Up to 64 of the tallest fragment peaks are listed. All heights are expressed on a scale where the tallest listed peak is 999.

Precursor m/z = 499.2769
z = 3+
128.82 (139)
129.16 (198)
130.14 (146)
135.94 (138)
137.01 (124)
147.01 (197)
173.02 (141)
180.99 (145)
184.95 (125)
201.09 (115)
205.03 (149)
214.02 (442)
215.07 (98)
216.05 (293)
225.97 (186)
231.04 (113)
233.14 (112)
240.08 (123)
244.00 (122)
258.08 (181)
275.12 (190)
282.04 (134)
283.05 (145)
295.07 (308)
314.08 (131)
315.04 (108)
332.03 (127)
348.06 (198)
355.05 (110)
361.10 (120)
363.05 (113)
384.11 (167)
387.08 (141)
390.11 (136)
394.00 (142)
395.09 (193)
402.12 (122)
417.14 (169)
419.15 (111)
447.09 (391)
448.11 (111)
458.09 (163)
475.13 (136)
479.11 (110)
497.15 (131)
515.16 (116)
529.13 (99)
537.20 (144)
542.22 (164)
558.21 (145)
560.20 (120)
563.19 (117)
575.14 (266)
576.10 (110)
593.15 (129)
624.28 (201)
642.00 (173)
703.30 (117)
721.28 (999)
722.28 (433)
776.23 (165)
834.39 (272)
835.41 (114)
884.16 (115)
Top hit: SQVSLFLPSFDKK
Est. probability: 99%
Modified residues: none | Calculated monoisotopic mass: 1494.8082 Da | Error: +0.4 ppm | Explained intensity: 33% | Bonds covered: 10 of 12 | Source protein: Anion-transporting ATPase (Tery_0875, Q117P6) | Location: 305-317
Peak labels:
y1 147.01
y2 275.12
y3 390.11
y4 537.20
y5 624.28
y6 721.28
y6++ 361.10
y7 834.39
b2 216.05
b4 402.12
b5 515.16
b4-H2O 384.11
y2-NH3 or b5++ 258.08
y6 13C 722.28
y7 13C 835.41

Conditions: The sample derives from Trichodesmium erythraeum IMS101. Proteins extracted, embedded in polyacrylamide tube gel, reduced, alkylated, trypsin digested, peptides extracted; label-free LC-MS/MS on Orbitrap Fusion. The sample: strain: IMS101. The protease here was trypsin. Instrument | Orbitrap Fusion. Fragment masses are of low resolution, good to about 0.5 m/z.